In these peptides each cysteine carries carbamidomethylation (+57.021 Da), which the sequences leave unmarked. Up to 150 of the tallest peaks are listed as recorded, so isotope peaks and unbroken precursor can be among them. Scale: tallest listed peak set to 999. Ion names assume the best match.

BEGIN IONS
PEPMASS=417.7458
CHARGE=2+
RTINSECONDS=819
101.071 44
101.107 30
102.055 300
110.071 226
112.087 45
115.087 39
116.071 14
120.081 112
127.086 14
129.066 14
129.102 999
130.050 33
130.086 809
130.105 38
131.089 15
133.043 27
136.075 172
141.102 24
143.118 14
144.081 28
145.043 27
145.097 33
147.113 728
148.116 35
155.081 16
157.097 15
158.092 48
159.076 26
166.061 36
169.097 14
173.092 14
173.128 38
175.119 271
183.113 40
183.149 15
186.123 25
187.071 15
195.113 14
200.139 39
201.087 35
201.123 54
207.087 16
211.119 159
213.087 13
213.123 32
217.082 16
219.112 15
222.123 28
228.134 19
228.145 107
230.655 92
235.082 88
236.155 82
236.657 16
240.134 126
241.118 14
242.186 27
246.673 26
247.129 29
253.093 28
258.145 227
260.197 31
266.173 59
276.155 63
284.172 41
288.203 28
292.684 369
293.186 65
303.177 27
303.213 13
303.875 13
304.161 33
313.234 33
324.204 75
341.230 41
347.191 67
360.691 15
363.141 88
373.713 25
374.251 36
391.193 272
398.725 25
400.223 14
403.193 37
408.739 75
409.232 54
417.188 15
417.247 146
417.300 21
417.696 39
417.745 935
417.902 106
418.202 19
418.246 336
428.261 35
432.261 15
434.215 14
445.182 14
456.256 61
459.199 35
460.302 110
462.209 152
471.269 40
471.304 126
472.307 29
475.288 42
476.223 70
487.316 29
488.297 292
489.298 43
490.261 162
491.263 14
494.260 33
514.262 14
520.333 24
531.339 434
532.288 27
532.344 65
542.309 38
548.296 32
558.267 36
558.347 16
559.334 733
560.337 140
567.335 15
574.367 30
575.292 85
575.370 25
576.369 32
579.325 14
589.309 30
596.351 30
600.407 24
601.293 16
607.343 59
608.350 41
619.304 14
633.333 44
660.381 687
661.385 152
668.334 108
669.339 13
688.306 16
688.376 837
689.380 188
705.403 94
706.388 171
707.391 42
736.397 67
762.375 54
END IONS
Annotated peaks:
mz,ion
147.113,y1 +K
276.155,y2 +E
347.191,y3 +A
494.260,y4 +F
607.343,y5 +L
228.145,b2 +AR
341.230,b3 +L
488.297,b4 +F
559.334,b5 +A
688.376,b6 +E
129.102,y1-H2O
130.086,y1-NH3
258.145,y2-H2O
373.713,y6-NH3^2
211.119,b2-NH3
324.204,b3-NH3
471.269,b4-NH3
542.309,b5-NH3
313.234,a3
460.302,a4
531.339,a5
660.381,a6
408.739,precursor-H2O^2
409.232,precursor-NH3^2
417.745,precursor^2
101.107,immonium K
102.055,immonium E
112.087,immonium R-NH3
120.081,immonium F
130.105,y1-H2O iso1
131.089,y1-NH3 iso1
148.116,y1 iso1
418.246,precursor^2 iso1
489.298,b4 iso1
532.344,a5 iso1
560.337,b5 iso1
608.350,y5 iso1
661.385,a6 iso1
689.380,b6 iso1
First choice: ARLFAEK [0.99]
Theoretical neutral mass: 833.4759 Da
Explained intensity: 63%
Bond coverage: 5 of 6
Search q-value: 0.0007
Protein match: Protein flightless-1 homolog (FLII, Q13045)
Protein positions: 672-678
Residues the ladder does not order: A1-R2

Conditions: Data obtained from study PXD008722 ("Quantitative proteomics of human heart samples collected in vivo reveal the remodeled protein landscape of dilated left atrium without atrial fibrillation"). Sample from Homo sapiens. Conditions of this sample: material: right atrium biopsy; clinical group: mitral valve regurgitation; fraction: 9. Protease: trypsin. For these measurements the instrument was Q Exactive and fragmentation was done by HCD.